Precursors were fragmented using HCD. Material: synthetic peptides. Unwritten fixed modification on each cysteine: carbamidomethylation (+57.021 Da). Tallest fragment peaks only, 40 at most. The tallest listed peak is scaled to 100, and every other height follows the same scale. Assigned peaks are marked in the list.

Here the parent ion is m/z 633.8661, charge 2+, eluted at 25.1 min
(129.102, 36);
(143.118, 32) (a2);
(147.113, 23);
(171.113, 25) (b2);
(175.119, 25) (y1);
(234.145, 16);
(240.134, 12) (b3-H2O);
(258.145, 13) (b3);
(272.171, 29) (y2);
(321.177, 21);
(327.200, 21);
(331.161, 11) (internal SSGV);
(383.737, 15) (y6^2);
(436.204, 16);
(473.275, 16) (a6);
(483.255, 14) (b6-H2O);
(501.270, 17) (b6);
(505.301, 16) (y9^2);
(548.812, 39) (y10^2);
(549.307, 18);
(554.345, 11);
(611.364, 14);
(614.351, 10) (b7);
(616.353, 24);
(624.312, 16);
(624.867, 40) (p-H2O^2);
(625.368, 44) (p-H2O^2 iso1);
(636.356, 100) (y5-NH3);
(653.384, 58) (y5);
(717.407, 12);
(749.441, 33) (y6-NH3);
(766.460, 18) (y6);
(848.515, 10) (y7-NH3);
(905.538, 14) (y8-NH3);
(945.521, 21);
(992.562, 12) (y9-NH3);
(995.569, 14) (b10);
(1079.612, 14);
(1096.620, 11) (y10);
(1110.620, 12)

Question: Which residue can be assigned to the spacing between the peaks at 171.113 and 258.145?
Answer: That is a gap of 87.032, so it matches serine (S) (residue mass 87.032).

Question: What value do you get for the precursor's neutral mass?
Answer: M = (m/z − 1.00728) × 2 = 1265.718 Da.

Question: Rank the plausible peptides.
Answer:
1. GLSSGVLPQRPR [99%]

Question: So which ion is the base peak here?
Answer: The peak at m/z 636.356 is assigned to y5-NH3, which represents the last 5 residues (PQRPR), charge 1+ after loss of ammonia.

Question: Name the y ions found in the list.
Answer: y1, y2, y5, y6, y9 and y10.